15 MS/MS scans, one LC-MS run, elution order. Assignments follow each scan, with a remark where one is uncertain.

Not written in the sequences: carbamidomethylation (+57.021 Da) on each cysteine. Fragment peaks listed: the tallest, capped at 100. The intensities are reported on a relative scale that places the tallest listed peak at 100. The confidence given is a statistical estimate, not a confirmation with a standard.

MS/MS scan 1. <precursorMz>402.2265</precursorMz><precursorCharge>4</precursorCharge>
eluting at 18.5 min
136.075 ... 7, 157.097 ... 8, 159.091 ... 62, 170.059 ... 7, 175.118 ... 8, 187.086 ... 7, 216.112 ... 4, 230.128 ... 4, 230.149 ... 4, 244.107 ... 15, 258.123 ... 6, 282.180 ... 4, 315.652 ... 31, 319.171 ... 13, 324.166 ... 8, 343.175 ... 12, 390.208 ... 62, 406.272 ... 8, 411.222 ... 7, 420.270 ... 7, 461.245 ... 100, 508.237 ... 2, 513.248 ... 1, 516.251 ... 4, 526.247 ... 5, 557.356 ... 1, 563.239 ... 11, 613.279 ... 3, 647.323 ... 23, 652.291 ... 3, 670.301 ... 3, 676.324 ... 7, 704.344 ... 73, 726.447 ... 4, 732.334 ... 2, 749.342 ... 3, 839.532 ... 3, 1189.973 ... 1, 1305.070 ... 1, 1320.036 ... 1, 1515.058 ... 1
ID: TKSKPLALPGSDTYK, 90%
Error: -0.3 ppm
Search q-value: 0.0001
Taxon: Mycolicibacterium smegmatis
Order not shown by the fragments: T1-K2, S3-A7, T13-K15
Fragment ions:
- Y immonium, 136.075
- b2, 230.149
- y3, 411.222
- b8++, 420.270
- y4-H2O, 508.237
- y4, 526.247
- y5, 613.279
- y6-H2O, 652.291
- y6, 670.301
- b7, 726.447
- y7-H2O, 749.342
- b8, 839.532
Likely co-fragmented peptide: VGWAASGR/2 at m/z 402.21, with b2 157.097, y1 175.118, y3 319.171, b3 343.175, y4 390.208, y5 461.245, y6 647.323, y7 704.344

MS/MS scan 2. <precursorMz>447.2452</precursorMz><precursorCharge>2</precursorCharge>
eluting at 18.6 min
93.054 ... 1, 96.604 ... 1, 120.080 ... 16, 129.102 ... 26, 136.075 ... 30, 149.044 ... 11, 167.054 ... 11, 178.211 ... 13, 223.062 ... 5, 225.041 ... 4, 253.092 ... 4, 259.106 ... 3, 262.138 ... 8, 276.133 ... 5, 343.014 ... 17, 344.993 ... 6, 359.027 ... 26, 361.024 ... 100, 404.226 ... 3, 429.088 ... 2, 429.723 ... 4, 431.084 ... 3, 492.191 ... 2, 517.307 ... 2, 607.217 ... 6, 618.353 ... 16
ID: FQTLTQR, 90%
Error: -0.9 ppm
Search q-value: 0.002
Taxon: Mycolicibacterium smegmatis
Order not shown by the fragments: F1-Q2, T5-R7
Fragment ions:
- F immonium, 120.080
- b2-NH3, 259.106
- b2, 276.133
- y3, 404.226
- y4, 517.307
- y5, 618.353

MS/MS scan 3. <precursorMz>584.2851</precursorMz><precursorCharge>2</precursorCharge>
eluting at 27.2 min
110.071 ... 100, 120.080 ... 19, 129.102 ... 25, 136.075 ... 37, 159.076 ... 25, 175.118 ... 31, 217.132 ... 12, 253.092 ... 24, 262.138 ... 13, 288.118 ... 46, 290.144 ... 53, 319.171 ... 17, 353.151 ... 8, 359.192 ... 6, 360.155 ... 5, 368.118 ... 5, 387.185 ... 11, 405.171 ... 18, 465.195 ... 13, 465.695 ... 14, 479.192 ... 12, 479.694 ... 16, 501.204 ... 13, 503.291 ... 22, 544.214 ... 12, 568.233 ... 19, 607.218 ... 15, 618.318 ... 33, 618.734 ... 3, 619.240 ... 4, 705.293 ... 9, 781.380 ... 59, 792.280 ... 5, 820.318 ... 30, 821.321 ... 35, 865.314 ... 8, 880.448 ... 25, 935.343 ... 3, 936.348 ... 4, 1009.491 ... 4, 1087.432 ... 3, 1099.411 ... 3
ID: TGEVYDAIGSR, 99%
Error: -1.0 ppm
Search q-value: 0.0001
Taxon: Mycolicibacterium smegmatis
Order not shown by the fragments: T1-G2, A7-I8, G9-S10
Fragment ions:
- Y immonium, 136.075
- b2, 159.076
- y1, 175.118
- b3, 288.118
- y3, 319.171
- a4, 359.192
- b4, 387.185
- y5, 503.291
- y6, 618.318
- y7, 781.380
- y8, 880.448
- y9, 1009.491
Likely co-fragmented peptide: NRDDGFDHEPFDDDHYDDHYDDR/5 at m/z 582.82, with y2 290.144, y3 405.171, b4 501.204, y4 568.233, b6 705.293, b7 820.318, y7 935.343

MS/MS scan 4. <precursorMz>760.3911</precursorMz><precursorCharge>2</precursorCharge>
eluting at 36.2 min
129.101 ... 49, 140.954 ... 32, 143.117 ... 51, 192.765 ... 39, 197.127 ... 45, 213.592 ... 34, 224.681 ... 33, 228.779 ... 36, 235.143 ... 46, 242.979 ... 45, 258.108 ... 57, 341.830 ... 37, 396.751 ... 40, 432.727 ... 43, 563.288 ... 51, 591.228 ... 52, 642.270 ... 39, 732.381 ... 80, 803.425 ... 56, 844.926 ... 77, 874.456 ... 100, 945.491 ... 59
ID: AVQEFAAANGVDLSK, 90%
Error: -0.1 ppm
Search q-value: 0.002
Order not shown by the fragments: A1-F5, N9-K15
Fragment ions:
- y1-H2O, 129.101
- a2, 143.117
- y7, 732.381
- y8, 803.425
- y9, 874.456
- y10, 945.491

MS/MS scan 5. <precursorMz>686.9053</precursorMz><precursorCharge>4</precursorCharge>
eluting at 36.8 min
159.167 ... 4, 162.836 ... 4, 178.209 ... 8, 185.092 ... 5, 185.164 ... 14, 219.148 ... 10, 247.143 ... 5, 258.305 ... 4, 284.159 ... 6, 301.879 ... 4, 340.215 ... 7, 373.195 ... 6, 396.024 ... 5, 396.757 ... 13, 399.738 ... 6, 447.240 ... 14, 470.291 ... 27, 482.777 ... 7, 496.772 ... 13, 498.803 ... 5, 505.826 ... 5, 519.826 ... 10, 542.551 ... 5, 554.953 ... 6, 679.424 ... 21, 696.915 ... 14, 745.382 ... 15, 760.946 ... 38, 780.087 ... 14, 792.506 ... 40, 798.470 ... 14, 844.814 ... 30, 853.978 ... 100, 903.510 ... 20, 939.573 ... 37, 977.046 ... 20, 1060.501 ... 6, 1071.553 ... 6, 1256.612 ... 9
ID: VIGRPGVIFVGEGAPNRVKPLLAQEK, 90%
Error: +2.2 ppm
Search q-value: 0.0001
Taxon: Mycolicibacterium smegmatis
Order not shown by the fragments: V1-I2, G3-V7, G11-E12, G13-A14, P15-K19, P20-K26
Fragment ions:
- a2, 185.164
- FV-CO internal, 219.148
- FV internal, 247.143
- b7++, 340.215
- b8++, 396.757
- y7++, 399.738
- b9++, 470.291
- b10++, 519.826
- b7, 679.424
- y12++, 696.915
- y14++, 760.946
- b8, 792.506
- y7, 798.470
- y24+++, 844.814
- y16++, 853.978
- y17++, 903.510
- b9, 939.573
- y18++, 977.046

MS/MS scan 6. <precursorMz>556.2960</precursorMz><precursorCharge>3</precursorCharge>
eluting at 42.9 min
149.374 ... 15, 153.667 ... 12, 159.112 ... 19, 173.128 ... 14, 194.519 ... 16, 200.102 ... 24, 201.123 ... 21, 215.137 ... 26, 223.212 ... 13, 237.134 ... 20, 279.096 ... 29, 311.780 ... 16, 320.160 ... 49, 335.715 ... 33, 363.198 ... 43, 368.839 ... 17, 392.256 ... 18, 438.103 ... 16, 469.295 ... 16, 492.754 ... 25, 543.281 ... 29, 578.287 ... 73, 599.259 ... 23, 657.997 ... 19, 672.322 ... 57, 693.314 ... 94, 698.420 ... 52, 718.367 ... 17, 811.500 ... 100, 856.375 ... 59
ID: LTIRDVLYDSQSTR, 90%
Error: -1.5 ppm
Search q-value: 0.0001
Taxon: Mycolicibacterium smegmatis
Order not shown by the fragments: L1-T2, I3-V6, S10-Q11, S12-R14
Fragment ions:
- b2, 215.137
- YD internal, 279.096
- y3, 363.198
- y5, 578.287
- y6, 693.314
- b6, 698.420
- b7, 811.500
- y7, 856.375

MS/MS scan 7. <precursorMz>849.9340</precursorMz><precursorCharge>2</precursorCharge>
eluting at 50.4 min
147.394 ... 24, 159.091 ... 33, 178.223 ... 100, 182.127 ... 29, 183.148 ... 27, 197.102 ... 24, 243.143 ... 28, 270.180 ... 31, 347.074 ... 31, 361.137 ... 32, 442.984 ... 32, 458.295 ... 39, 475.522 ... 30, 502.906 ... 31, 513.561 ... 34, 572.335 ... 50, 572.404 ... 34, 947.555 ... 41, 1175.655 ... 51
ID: STGDYDIYLVNPTIK, 90%
Error: +1.3 ppm
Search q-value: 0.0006
Taxon: Mycolicibacterium smegmatis
Order not shown by the fragments: S1-D4, D6-I7, Y8-V10, P12-K15
Fragment ions:
- b4, 361.137
- y4, 458.295
- y5, 572.335
- y8, 947.555
- y10, 1175.655

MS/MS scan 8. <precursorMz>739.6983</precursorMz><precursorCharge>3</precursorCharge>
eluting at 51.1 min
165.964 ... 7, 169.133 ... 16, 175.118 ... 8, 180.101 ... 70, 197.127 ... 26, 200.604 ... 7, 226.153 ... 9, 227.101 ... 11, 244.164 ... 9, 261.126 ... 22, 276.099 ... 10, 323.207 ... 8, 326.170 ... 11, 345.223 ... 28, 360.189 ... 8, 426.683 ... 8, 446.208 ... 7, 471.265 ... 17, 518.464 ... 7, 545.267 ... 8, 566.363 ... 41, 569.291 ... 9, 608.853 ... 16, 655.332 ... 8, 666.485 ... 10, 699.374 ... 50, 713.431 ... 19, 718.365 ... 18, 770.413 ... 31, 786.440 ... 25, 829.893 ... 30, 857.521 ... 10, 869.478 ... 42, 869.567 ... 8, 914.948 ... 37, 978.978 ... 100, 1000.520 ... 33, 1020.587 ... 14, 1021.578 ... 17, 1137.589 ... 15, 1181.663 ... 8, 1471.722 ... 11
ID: LM[+15.9949]GAGITSDAFHMVAPAADGLR, 99%
Error: +0.6 ppm
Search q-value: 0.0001
Taxon: Mycolicibacterium smegmatis
Order not shown by the fragments: L1-M2, G3-A4, T7-F11, P16-D19, G20-L21
Fragment ions:
- y1, 175.118
- b2-CH4SO, 197.127
- b2, 261.126
- M[+15.9949]GA internal, 276.099
- y3, 345.223
- b5, 446.208
- y11++, 569.291
- y7, 699.374
- prec-CH4SO+++, 718.365
- y8, 770.413
- y16++, 829.893
- y9, 869.478
- y18++, 914.948
- y20++, 978.978
- y10, 1000.520

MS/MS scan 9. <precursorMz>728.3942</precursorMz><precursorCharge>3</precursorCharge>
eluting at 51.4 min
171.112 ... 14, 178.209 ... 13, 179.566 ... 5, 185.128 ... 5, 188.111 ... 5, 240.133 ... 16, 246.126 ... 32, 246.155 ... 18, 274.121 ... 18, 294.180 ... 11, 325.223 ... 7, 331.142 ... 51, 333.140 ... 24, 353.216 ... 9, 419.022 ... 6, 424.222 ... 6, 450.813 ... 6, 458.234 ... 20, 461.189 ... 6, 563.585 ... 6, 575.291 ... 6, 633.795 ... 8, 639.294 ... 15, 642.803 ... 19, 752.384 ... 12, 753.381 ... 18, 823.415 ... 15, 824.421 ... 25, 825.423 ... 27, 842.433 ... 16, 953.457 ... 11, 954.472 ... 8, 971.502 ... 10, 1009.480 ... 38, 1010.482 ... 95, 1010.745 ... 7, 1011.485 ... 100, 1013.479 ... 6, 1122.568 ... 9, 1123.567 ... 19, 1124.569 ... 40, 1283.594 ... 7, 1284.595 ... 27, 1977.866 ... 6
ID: TNVKGLDVSGLTGVIGVDPDAR, 60%
Fragment ions:
- y2, 246.155
- y4, 458.234
- y8-H2O, 824.421
- y8-NH3, 825.423
- y8, 842.433
- b10-NH3, 954.472
- b10, 971.502

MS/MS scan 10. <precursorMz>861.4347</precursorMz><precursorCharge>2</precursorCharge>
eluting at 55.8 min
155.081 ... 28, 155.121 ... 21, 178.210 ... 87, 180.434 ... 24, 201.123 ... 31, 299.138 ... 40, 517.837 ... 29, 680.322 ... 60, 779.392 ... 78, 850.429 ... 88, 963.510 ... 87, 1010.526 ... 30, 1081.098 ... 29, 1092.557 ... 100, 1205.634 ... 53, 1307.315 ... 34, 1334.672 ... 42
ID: TSQAELELAVEEFGAK, 90%
Error: +1.7 ppm
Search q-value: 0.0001
Taxon: Mycolicibacterium smegmatis
Order not shown by the fragments: T1-A4, E11-K16
Fragment ions:
- y2-NH3, 201.123
- b3-H2O, 299.138
- y6, 680.322
- y7, 779.392
- y8, 850.429
- y9, 963.510
- y10, 1092.557
- y11, 1205.634
- y12, 1334.672

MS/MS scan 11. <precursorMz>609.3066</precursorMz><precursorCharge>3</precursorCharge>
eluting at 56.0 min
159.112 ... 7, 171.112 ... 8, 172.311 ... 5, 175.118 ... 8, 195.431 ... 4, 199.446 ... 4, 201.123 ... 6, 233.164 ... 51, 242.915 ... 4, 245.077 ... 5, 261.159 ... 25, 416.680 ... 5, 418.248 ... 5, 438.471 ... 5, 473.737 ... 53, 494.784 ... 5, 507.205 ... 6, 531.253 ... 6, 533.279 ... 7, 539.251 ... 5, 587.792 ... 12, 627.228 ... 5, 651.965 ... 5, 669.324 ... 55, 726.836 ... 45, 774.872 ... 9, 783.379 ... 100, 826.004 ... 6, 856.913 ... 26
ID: LFLDYLDGQLDDSRR, 99%
Error: -1.5 ppm
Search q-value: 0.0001
Taxon: Mycolicibacterium smegmatis
Order not shown by the fragments: G8-D11, S13-R14
Fragment ions:
- y1, 175.118
- a2, 233.164
- b2, 261.159
- y3, 418.248
- y8++, 473.737
- DYLD internal, 507.205
- y9++, 531.253
- y4, 533.279
- FLDY internal, 539.251
- y10++, 587.792
- y11++, 669.324
- y12++, 726.836
- y13-NH3++, 774.872
- y13++, 783.379
- y14++, 856.913

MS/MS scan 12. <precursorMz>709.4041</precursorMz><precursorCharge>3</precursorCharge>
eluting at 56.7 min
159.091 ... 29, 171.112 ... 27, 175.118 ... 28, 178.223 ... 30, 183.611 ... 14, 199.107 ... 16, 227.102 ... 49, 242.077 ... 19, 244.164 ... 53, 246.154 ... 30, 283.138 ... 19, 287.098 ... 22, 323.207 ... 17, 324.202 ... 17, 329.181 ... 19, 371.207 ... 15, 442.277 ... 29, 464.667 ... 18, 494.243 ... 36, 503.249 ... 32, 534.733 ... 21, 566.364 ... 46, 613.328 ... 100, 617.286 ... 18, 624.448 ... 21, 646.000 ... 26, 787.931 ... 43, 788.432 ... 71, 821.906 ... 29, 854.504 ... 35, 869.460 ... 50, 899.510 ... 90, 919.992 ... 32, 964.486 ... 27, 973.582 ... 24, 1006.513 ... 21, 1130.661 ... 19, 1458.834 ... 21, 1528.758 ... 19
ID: GLGTPEIPSHEVGLAILGPLR, 90%
Error: +0.4 ppm
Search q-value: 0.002
Taxon: Mycolicibacterium smegmatis
Order not shown by the fragments: G1-L2, G3-T4, P5-I7, P8-L17, G18-P19
Fragment ions:
- b2, 171.112
- y1, 175.118
- b4, 329.181
- y4, 442.277
- y17++, 899.510
- b19++, 919.992
- y14, 1458.834

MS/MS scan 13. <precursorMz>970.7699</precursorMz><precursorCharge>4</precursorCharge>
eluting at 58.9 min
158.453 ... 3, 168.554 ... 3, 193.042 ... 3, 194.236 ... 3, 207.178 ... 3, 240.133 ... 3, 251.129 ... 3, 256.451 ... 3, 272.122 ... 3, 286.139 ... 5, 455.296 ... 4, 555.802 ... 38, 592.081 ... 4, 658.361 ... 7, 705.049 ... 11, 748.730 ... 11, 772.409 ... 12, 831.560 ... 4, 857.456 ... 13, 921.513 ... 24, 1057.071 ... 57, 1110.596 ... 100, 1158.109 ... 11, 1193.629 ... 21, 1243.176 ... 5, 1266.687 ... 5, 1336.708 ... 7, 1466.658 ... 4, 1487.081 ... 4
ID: VKVQPDLTLPGHPNVFVVGDMAAVEGVPGVAQGAIQGGR, 90%
Error: +1.0 ppm
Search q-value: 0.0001
Taxon: Mycolicibacterium smegmatis
Order not shown by the fragments: V1-Q4, P5-V17, V18-D20, V24-E25, G26-V27, P28-V30, A31-Q32, G33-R39
Fragment ions:
- VGD internal, 272.122
- VEG internal, 286.139
- b4, 455.296
- y12++, 555.802
- y7, 658.361
- b20+++, 705.049
- b21+++, 748.730
- b22+++, 772.409
- y9, 857.456
- b17++, 921.513
- b20++, 1057.071
- y12, 1110.596
- b22++, 1158.109
- b23++, 1193.629
- y14, 1266.687

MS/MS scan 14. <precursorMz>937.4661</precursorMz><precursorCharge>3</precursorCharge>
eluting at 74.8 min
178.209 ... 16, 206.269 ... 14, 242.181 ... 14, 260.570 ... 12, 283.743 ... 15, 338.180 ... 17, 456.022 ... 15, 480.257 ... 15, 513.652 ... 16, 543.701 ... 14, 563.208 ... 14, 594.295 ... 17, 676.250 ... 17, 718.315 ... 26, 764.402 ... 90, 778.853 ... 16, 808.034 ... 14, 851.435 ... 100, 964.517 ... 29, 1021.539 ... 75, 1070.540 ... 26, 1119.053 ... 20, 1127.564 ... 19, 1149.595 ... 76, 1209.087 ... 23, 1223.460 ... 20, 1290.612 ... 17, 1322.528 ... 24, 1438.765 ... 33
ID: GATESDDPAYTDVLIIGAGISGINAAYR, 90%
Error: -0.2 ppm
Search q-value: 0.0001
Taxon: Mycolicibacterium smegmatis
Order not shown by the fragments: G1-D7, P8-D12, G17-A18, G22-I23, Y27-R28
Fragment ions:
- y2, 338.180
- y4, 480.257
- y5, 594.295
- b7, 676.250
- y7, 764.402
- y8, 851.435
- y9, 964.517
- y10, 1021.539
- y12, 1149.595
- b12, 1223.460
- b13, 1322.528

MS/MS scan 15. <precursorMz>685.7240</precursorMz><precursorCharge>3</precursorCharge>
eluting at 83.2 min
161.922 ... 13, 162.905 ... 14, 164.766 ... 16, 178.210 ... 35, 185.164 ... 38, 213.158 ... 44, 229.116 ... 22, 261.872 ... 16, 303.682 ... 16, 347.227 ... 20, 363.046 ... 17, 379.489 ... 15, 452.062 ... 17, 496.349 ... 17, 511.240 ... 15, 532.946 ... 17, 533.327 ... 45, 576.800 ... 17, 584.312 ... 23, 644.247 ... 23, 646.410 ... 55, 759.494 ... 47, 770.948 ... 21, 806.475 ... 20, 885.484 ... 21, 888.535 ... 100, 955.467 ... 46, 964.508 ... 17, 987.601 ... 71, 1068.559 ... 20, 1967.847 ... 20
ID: VLVVDDEANIVELLSVSLK, 90%
Error: -0.4 ppm
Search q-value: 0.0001
Taxon: Mycolicibacterium smegmatis
Order not shown by the fragments: V1-L2, V3-N9, S15-V16, S17-K19
Fragment ions:
- a2, 185.164
- b2, 213.158
- VE internal, 229.116
- y3, 347.227
- y5, 533.327
- y6, 646.410
- y7, 759.494
- y8, 888.535
- b9, 955.467
- y9, 987.601
- b10, 1068.559

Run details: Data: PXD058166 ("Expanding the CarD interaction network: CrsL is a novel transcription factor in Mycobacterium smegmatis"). Origin (species): Mycolicibacterium smegmatis. Experimental condition: material: cells; genotype: ApeB-FLAG; treatment: anhydrotetracycline induction; dose: 10 ng/mL anhydrotetracycline; time: stationary phase (24 h); medium: Middlebrook 7H9 with 0.2% glycerol and 0.05% Tween 80; extract: anti-FLAG immunoprecipitation eluate. Proteolysis: trypsin. For these measurements the instrument was Orbitrap Fusion Lumos and fragmentation was done by HCD.